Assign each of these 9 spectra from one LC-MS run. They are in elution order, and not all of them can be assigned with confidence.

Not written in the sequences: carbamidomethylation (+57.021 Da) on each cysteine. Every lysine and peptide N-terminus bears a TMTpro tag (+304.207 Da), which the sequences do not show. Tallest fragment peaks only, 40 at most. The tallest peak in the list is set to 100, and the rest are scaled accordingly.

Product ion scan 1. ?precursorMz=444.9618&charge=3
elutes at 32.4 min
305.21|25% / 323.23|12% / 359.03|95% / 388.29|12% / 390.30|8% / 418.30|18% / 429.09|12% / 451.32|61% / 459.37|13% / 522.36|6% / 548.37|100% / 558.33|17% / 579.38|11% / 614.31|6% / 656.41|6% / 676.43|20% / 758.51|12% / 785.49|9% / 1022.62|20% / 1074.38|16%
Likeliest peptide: unassigned

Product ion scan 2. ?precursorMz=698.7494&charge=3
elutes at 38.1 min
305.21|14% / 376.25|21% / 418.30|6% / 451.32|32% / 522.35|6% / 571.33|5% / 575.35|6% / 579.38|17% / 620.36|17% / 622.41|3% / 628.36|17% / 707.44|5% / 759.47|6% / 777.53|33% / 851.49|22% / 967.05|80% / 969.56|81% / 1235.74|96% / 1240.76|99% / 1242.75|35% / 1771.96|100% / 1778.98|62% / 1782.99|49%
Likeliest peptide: AAQLARAGTVGSQGAK, probable, 90%
Peak annotations: 305.21 is whole tag, 376.25 is b1+, 451.32 is y1+, 522.35 is y2+, 575.35 is b3+, 579.38 is y3+, 707.44 is y4+, 759.47 is b5+, 851.49 is y6+

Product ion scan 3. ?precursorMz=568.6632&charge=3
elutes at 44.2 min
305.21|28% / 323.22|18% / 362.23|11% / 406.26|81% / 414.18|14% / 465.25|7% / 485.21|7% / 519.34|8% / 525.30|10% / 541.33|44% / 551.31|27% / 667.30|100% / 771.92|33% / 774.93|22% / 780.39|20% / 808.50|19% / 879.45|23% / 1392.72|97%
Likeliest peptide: CSDIVFARK, probable, 85% / something else, outside chance, 15%
Peak annotations: 305.21 is whole tag, 465.25 is b1+, 519.34 is y6++, 667.30 is b3+, 780.39 is b4+, 808.50 is y4-NH3+, 879.45 is b5+

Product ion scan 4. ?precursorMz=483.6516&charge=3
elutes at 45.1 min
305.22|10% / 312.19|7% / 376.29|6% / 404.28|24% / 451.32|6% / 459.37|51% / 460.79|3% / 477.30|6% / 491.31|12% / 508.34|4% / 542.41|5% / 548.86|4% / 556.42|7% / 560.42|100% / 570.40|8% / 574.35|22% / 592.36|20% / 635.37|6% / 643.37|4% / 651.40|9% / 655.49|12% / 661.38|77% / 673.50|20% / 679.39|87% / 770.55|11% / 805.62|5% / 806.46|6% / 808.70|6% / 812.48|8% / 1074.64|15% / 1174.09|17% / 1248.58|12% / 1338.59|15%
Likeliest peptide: none found

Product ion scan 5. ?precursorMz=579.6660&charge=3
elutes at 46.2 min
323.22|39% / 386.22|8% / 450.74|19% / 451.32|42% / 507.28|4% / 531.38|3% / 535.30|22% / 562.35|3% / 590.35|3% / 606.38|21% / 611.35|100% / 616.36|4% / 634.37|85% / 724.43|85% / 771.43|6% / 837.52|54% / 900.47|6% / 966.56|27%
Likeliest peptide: LYGDFLSWK, uncertain, 50% / something else, uncertain, 50%
Peak annotations: 386.22 is y7+++, 451.32 is y1+, 724.43 is y3+, 837.52 is y4+, 900.47 is b5+, 966.56 is y5-H2O+

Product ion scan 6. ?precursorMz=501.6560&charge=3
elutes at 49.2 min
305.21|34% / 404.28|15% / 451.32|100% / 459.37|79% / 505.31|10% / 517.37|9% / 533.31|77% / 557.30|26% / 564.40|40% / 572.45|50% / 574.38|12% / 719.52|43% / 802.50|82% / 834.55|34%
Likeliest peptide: VIGIDHIK, probable, 95%
Peak annotations: 404.28 is b1+, 451.32 is y1+, 517.37 is b2+, 564.40 is y2+, 574.38 is b3+, 802.50 is b5+

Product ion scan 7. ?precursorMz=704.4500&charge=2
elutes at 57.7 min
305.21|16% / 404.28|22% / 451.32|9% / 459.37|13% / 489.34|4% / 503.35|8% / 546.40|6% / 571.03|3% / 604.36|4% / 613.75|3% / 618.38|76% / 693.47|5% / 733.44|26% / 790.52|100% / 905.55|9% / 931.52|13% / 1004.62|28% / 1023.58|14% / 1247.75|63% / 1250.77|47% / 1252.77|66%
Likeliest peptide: none found

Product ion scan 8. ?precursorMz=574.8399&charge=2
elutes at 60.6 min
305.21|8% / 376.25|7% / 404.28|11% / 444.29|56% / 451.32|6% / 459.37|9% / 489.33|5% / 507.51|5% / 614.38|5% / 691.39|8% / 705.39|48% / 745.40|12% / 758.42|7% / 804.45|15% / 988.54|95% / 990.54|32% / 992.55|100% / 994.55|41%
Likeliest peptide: VWDVIGR, uncertain, 55% / something else, uncertain, 45%
Peak annotations: 305.21 is whole tag, 404.28 is b1+, 444.29 is y4+, 705.39 is b3+, 745.40 is y6+, 804.45 is b4+

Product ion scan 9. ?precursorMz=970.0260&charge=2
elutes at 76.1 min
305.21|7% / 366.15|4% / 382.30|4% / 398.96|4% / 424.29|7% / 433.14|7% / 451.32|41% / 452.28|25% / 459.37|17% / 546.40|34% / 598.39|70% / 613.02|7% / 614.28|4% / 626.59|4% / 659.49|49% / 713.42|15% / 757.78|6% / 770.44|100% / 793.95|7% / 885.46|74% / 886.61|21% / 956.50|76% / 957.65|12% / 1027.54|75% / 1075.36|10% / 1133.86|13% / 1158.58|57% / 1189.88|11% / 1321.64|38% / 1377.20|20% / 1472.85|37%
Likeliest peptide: not identified

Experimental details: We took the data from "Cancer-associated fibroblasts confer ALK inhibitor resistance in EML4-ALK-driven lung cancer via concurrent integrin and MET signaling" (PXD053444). Species sampled: Homo sapiens. Sample details: run type: fraction series; extract: whole proteome (no phospho-enrichment); tmt channels: vehicle (DMSO) or ALK inhibitor (AL1), monoculture or coculture with fibroblasts, 4 replicates each; fraction: 20. The protein sample was treated with trypsin for digestion. The mass spectrometer was Q Exactive.